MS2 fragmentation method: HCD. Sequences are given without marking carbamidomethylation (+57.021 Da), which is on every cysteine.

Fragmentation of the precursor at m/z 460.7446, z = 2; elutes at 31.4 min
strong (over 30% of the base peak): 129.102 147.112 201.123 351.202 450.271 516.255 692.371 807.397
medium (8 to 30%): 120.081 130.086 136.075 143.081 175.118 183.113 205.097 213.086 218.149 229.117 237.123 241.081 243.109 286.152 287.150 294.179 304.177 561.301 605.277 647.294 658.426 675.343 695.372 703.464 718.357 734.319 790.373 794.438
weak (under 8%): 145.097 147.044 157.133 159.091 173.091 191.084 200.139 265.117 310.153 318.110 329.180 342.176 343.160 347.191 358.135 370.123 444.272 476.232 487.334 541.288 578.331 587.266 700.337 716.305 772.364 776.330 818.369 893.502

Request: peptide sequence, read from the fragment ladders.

The precursor ion at m/z 460.7446 carries charge 2+, so its neutral mass is 919.475 Da.

y series (read from the C-terminus; start 19.018, water plus a proton):
y1 147.112: +128.094 = K
y2 294.179: +147.067 = F
y3 351.202: +57.023 = G
y4 450.271: +99.069 = V
y5 578.331: +128.060 = Q
y6 692.371: +114.040 = N
y7 807.397: +115.026 = D
Interval from the last y ion to the full peptide (MH+): 113.08 = L/I

Reading from the N-terminal end, the b series starts at a proton (1.007):
b2 229.117: +228.110 = tentatively D + L/I, or E + V, or M + P, order unknown
b3 343.160: +114.043 = N

The peptide comes out as LDNQVGFK, calculated mass 919.476 Da. Caveat: nothing in these steps tells L from I.

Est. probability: 0.99
Ions assigned: 147.11 y(1), 294.18 y(2), 351.20 y(3), 450.27 y(4), 578.33 y(5), 692.37 y(6), 807.40 y(7), 229.12 b(2), 343.16 b(3), 129.10 y(1)-H2O, 130.09 y(1)-NH3, 561.30 y(5)-NH3, 675.34 y(6)-NH3, 790.37 y(7)-NH3, 201.12 a(2), 205.10 int(GF), 243.11 int(NQ), 342.18 int(NQV), 358.14 int(DNQ), 120.08 F immonium